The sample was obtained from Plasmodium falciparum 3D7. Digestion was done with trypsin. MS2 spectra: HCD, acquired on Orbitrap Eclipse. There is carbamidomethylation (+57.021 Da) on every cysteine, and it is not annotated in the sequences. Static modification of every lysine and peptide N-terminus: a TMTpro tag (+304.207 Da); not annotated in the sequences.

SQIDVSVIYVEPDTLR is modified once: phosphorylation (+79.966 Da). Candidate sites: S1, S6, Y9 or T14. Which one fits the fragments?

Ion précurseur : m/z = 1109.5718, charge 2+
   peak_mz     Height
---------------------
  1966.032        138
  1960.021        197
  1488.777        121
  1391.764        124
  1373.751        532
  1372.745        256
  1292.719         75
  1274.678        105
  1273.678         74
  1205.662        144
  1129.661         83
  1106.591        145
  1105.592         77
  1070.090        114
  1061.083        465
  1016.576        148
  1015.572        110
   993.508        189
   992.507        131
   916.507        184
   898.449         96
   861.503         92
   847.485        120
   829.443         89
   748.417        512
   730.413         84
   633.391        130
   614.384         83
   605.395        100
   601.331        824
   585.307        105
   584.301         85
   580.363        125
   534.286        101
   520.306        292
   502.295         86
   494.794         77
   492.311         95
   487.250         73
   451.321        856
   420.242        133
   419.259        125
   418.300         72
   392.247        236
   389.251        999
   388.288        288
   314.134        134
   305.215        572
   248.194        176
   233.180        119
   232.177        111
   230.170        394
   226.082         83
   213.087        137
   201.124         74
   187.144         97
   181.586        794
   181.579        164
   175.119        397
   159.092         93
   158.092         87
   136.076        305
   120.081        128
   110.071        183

SQIDVS[+79.9663]VIYVEPDTLR, modified at S6. Agreement with y8+ at 992.507 and y9+ at 1105.592 is found for S6 but not for Y9. Evidence: b1+ at 392.247, b2+ at 520.306 and b4+ at 748.417. Fits S6. Does not fit S1. S6, not T14, is consistent with y3+ at 389.251, y5+ at 601.331 and y8+ at 992.507.

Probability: 0.99
Ions assigned: 175.119 (y1+); 389.251 (y3+); 601.331 (y5+); 829.443 (y7+); 992.507 (y8+); 1105.592 (y9+); 392.247 (b1+); 520.306 (b2+); 633.391 (b3+); 748.417 (b4+); 847.485 (b5+); 1488.777 (b10+); 158.092 (y1-NH3+); 487.250 (y4-NH3+); 584.301 (y5-NH3+); 1273.678 (y11-H3PO4+); 1372.745 (y12-H3PO4+); 502.295 (b2-H2O+); 730.413 (b4-H2O+); 916.507 (b6-H3PO4+); 1015.572 (b7-H3PO4+); 492.311 (a2+); 605.395 (a3+); 213.087 (internal PD); 314.134 (internal PDT); 136.076 (Y immonium); 305.215 (whole tag); 1274.678 (y11-H3PO4+ M+1)